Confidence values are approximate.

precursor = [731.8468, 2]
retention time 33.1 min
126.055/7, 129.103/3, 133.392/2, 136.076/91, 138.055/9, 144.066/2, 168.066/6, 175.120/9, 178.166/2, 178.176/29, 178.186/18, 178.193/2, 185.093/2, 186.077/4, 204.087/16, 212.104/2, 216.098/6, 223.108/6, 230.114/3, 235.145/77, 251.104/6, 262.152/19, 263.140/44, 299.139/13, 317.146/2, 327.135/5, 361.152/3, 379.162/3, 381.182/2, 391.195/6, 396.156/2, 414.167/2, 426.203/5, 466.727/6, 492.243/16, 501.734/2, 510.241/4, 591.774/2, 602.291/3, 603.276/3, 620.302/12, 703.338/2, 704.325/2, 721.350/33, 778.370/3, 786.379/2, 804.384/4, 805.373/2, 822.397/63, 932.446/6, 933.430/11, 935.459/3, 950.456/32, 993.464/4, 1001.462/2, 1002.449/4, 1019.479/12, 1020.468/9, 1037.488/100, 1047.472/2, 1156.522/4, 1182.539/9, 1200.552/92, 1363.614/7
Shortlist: {"VYYSQTTQTESR": "99%"}
Modifications: none | Molecular formula: C62H95N17O24 | Calculated monoisotopic mass: 1461.6736 Da | Explained intensity: 85% | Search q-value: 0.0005 | Measured neutral mass: 1461.679 Da
Assigned peaks: 1037.49 y9 | 1200.55 y10 | 136.08 immonium Y | 235.15 a2 | 822.40 y7 | 263.14 b2 | 721.35 y6 | 950.46 y8 | 262.15 y2 | 492.24 y4 | 299.14 int(YY-CO) | 620.30 y5 | 1019.48 y9-H2O | 933.43 y8-NH3 | 1020.47 y9-NH3 | 1182.54 y10-H2O | 175.12 y1 | 1363.61 y11 | 251.10 int(YS) | 223.11 int(YS-CO) | 391.20 y3 | 932.45 y8-H2O | 216.10 int(SQ) | 466.73 y8-H2O++ | 327.14 int(YY) | 426.20 b3 | 804.38 y7-H2O | 510.24 y9-H2O++ | 361.15 int(YSQ-H2O) | 603.28 y5-NH3 | 379.16 int(YSQ) | 230.11 int(QT) | 602.29 y5-H2O | 805.37 y7-NH3 | 704.33 y6-NH3 | 591.77 y10-H2O++ | 414.17 int(YYS) | 396.16 int(YYS-H2O) | 212.10 int(QT-H2O) | 703.34 y6-H2O | 317.15 int(SQT)

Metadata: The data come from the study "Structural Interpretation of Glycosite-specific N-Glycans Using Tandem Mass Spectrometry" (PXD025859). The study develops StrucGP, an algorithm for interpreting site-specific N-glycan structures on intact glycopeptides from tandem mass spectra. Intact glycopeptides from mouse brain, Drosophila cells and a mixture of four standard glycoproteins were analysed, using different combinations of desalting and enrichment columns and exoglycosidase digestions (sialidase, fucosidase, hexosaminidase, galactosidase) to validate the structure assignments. Conditions of this sample: organism: Mus musculus; material: brain; treatment: fucosidase. The peptides result from digestion with trypsin. Measured on Orbitrap Fusion Lumos (HCD).